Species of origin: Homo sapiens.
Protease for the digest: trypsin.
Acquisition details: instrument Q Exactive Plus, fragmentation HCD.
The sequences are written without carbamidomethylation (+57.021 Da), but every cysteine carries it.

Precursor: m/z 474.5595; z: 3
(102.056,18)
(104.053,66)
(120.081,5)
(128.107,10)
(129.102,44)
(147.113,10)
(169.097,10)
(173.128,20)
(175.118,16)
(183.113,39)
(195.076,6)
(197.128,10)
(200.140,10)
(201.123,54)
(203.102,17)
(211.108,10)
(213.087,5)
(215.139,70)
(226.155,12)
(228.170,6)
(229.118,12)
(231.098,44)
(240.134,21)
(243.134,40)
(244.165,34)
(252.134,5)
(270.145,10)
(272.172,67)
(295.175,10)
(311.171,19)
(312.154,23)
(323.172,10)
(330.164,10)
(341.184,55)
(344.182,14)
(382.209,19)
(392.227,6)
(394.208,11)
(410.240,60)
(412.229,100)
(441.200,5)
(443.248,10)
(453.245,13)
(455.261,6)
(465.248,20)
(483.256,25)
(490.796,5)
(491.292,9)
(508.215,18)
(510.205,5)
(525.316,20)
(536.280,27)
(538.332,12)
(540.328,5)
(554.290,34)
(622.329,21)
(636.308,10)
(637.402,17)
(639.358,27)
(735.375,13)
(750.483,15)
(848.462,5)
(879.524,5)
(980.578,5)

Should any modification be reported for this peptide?
Yep: phosphorylation on S12.

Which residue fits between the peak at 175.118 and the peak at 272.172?
Observed difference: 97.054. Matching residue: proline (P). Residue mass: 97.053.

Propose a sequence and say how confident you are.
TPAAAAAMNLAS[Phospho]PR
Estimated probability: 99%
Other contenders: none

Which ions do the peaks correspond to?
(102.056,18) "?"
(104.053,66) "imm(M)"
(120.081,5) "?"
(128.107,10) "?"
(129.102,44) "?"
(147.113,10) "?"
(169.097,10) "?"
(173.128,20) "?"
(175.118,16) "y1"
(183.113,39) "?"
(195.076,6) "?"
(197.128,10) "?"
(200.140,10) "?"
(201.123,54) "?"
(203.102,17) "?"
(211.108,10) "?"
(213.087,5) "?"
(215.139,70) "?"
(226.155,12) "?"
(228.170,6) "?"
(229.118,12) "?"
(231.098,44) "?"
(240.134,21) "int. PAA"
(243.134,40) "?"
(244.165,34) "?"
(252.134,5) "b3-H2O"
(270.145,10) "b3"
(272.172,67) "y2"
(295.175,10) "?"
(311.171,19) "int. PAAA"
(312.154,23) "y5++"
(323.172,10) "b4-H2O"
(330.164,10) "?"
(341.184,55) "b4"
(344.182,14) "?"
(382.209,19) "int. PAAAA"
(392.227,6) "?"
(394.208,11) "b5-H2O"
(410.240,60) "?"
(412.229,100) "y4-H3PO4"
(441.200,5) "?"
(443.248,10) "?"
(453.245,13) "int. PAAAAA"
(455.261,6) "a6"
(465.248,20) "b6-H2O"
(483.256,25) "b6"
(490.796,5) "?"
(491.292,9) "?"
(508.215,18) "?"
(510.205,5) "y4"
(525.316,20) "y5-H3PO4"
(536.280,27) "b7-H2O"
(538.332,12) "?"
(540.328,5) "?"
(554.290,34) "b7"
(622.329,21) "?"
(636.308,10) "?"
(637.402,17) "?"
(639.358,27) "y6-H3PO4"
(735.375,13) "?"
(750.483,15) "?"
(848.462,5) "?"
(879.524,5) "?"
(980.578,5) "?"

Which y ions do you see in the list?
y1, y2, y4 and y5.

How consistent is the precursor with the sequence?
theoretical_mz=474.5584; error=+2.3 ppm.

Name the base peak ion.
m/z 412.229: y4-H3PO4, the last 4 residues (ASPR), charge 1+ after loss of phosphoric acid.